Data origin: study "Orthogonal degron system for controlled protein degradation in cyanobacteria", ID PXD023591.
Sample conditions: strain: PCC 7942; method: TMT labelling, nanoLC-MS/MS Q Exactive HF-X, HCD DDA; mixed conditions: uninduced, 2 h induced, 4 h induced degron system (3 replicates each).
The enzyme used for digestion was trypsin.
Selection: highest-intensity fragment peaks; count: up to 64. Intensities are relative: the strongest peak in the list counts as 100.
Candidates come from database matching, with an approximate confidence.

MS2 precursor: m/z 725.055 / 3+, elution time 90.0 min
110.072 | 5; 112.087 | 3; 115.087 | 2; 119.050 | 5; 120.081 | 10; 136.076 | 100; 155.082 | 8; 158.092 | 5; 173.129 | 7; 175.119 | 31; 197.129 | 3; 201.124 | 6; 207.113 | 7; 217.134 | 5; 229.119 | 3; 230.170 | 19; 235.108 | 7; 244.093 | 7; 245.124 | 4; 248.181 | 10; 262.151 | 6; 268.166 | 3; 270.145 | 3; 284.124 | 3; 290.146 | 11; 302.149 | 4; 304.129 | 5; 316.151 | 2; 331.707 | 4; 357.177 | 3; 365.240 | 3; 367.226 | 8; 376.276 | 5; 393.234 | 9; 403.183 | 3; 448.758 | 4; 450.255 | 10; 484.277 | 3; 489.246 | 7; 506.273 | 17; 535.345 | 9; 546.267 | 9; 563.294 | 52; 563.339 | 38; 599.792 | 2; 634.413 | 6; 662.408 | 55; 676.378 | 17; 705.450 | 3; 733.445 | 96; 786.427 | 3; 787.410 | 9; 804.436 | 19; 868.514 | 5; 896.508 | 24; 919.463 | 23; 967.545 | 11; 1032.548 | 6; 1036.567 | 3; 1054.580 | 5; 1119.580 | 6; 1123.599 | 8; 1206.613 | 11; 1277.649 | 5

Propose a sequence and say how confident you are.
(tmt)-YGLVAYASSLDQIGPFSR [high]

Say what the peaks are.
112.087 → imm. R-17
120.081 → imm. F
136.076 → imm. Y
155.082 → int(GP)
158.092 → y1-17
173.129 → int(SL-28)
175.119 → y1
201.124 → int(SL)
207.113 → int(AY-28)
229.119 → int(LD)
230.170 → intact tag
235.108 → int(AY)
244.093 → int(DQ)
245.124 → y2-17
262.151 → y2
268.166 → int(IGP)
302.149 → int(GPF)
316.151 → int(SLD)
357.177 → int(LDQ)
365.240 → a1
393.234 → b1
403.183 → int(SSLD)
450.255 → b2
489.246 → y4-17
506.273 → y4
535.345 → a3
546.267 → y5-17
563.294 → y5
563.339 → b3
634.413 → a4
662.408 → b4
676.378 → y6
705.450 → a5
733.445 → b5
786.427 → y7-18
787.410 → y7-17
804.436 → y7
868.514 → a6
896.508 → b6
919.463 → y8
967.545 → b7
1032.548 → y9
1036.567 → b8-18
1054.580 → b8
1119.580 → y10
1123.599 → b9-18
1206.613 → y11
1277.649 → y12

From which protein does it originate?
Glutamyl-tRNA(Gln) amidotransferase subunit A (gatA, Q31LC2), residues 197 to 214; the same sequence is also encoded elsewhere (other genes: 1).

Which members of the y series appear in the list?
y1, y2, y4, y5, y6, y7, y8, y9, y10, y11 and y12.

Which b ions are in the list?
b1, b2, b3, b4, b5, b6, b7 and b8.

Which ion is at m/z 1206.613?
m/z 1206.613 is y11: the last 11 residues (SSLDQIGPFSR), charge 1+.